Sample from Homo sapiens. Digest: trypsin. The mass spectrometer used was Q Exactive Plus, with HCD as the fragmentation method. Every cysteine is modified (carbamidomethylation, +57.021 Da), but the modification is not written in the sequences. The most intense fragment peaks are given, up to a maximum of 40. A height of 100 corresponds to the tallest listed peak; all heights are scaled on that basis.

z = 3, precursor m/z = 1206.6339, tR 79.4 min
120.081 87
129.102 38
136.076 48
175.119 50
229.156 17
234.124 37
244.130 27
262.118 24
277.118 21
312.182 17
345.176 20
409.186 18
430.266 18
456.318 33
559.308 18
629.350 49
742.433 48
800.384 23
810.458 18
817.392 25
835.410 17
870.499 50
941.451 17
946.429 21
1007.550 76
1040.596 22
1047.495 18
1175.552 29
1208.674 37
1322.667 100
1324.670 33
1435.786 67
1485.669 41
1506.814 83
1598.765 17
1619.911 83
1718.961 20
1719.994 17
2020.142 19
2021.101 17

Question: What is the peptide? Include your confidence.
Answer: KDTLTEEETQFYIAETVLAIDSIHQLGFIHR
Conf.: good

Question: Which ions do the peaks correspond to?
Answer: 120.081 -> Imm-F; 1619.911 -> y14; 1506.814 -> y13; 1007.550 -> y8; 1435.786 -> y12; 175.119 -> y1; 870.499 -> y7; 629.350 -> y5; 742.433 -> y6; 136.076 -> Imm-Y; 1485.669 -> b12; 1175.552 -> b10; 244.130 -> b2; 817.392 -> b7; 946.429 -> b8; 1718.961 -> y15; 345.176 -> b3; 1047.495 -> b9; 810.458 -> y14 2+; 559.308 -> b5; 312.182 -> y2; 835.410 -> b14 2+; 1598.765 -> b13; 941.451 -> b16-H2O 2+

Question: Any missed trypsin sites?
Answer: 1, namely after K1.

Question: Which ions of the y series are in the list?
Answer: y1, y2, y5, y6, y7, y8, y12, y13, y14 and y15.

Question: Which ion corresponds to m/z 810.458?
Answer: For m/z 810.458, the assignment is y14 2+: the last 14 residues (LAIDSIHQLGFIHR), charge 2+.